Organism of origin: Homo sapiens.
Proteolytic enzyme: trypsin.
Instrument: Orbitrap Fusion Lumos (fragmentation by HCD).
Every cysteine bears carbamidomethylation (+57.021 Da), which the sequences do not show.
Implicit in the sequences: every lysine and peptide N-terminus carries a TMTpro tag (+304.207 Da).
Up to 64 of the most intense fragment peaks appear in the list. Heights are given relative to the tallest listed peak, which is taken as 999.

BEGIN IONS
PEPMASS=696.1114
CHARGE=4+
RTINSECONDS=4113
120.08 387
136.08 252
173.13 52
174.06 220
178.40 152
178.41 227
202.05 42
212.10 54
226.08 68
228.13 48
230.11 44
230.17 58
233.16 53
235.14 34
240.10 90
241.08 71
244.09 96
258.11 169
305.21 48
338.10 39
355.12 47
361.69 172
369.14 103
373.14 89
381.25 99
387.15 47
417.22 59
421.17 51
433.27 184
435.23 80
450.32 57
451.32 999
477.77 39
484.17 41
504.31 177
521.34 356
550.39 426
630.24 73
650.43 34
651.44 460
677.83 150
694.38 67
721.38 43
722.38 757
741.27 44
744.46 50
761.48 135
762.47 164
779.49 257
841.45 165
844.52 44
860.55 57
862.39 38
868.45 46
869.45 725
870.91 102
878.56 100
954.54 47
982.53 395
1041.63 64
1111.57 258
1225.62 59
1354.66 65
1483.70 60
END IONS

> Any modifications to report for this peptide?
Yes, modified as follows: dioxidation on W3.

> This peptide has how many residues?
Residue count: 17.

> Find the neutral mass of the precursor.
By the relation M = (m/z − 1.00728) × 4, M is 2780.416 Da.

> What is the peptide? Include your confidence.
QAW(diox)FIENEEQEYVQTVK
Conf.: good, 90%

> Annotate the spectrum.
mz,ion
120.08,Imm-F
136.08,Imm-Y
212.10,internal-QT-H2O
226.08,internal-EN-H2O
228.13,internal-VQ
230.11,internal-QT
240.10,internal-EQ-H2O
244.09,internal-EN
258.11,internal-EQ
305.21,whole tag
355.12,internal-ENE-H2O
369.14,internal-EEQ-H2O
373.14,internal-ENE
381.25,y4-H2O++
387.15,internal-EEQ
421.17,internal-QEY
433.27,b1+
451.32,y1+
504.31,b2+
550.39,y2+
651.44,y3+
694.38,a3+
722.38,b3+
761.48,y4-H2O+
762.47,y4-NH3+
779.49,y4+
841.45,a4+
860.55,y5-H2O+
869.45,b4+
878.56,y5+
954.54,a5+
982.53,b5+
1041.63,y6+
1111.57,b6+
1225.62,b7+
1354.66,b8+
1483.70,b9+